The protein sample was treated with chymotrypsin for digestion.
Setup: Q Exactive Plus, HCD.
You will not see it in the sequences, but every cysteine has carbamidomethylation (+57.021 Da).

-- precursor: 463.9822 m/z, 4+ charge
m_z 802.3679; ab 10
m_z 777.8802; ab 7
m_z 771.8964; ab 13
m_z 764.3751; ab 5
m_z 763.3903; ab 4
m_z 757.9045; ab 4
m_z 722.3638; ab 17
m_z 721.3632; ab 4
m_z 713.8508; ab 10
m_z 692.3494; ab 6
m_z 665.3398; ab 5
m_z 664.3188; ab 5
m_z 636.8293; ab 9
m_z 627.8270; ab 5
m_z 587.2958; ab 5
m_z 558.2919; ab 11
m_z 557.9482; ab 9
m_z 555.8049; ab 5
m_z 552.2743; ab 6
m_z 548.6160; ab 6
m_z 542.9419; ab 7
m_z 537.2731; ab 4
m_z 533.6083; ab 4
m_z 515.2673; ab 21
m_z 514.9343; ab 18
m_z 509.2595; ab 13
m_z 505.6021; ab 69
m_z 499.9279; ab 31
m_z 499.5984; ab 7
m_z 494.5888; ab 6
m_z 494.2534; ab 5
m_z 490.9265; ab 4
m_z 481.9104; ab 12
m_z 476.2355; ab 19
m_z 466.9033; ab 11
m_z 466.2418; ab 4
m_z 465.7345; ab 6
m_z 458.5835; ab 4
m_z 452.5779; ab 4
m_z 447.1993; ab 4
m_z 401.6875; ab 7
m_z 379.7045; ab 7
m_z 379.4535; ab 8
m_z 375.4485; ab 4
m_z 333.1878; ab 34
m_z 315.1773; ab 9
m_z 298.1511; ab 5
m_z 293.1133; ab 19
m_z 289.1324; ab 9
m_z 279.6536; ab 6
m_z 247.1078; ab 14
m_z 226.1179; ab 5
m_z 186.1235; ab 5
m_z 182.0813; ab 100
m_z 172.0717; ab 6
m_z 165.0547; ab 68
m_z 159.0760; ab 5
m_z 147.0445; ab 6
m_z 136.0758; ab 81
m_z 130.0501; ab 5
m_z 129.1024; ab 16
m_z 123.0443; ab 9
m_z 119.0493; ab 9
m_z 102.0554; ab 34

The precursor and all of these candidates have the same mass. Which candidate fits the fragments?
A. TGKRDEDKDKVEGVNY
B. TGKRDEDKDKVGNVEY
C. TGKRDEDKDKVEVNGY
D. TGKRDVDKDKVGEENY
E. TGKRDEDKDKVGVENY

Candidate B, TGKRDEDKDKVGNVEY. Count the b and y ions that match: 10 for A, 14 for B, 10 for C, 5 for D and 11 for E.

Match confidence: secure, 99%
Labelled peaks: {"imm. E": 102.0554, "imm. Y": 136.0758, "b2": 159.0760, "int. GN": 172.0717, "y1": 182.0813, "int. GK": 186.1235, "b5++": 279.6536, "y2-H2O": 293.1133, "b7++": 401.6875, "b8++": 465.7345, "b13+++": 481.9104, "b14+++": 514.9343, "b14+++ M+1": 515.2673, "b15+++": 557.9482, "b10++": 587.2958, "b11-H2O++": 627.8270, "b11++": 636.8293, "b12++": 665.3398, "b13-NH3++": 713.8508, "b13++": 722.3638, "b14-NH3++": 763.3903, "b14++": 771.8964, "b7": 802.3679}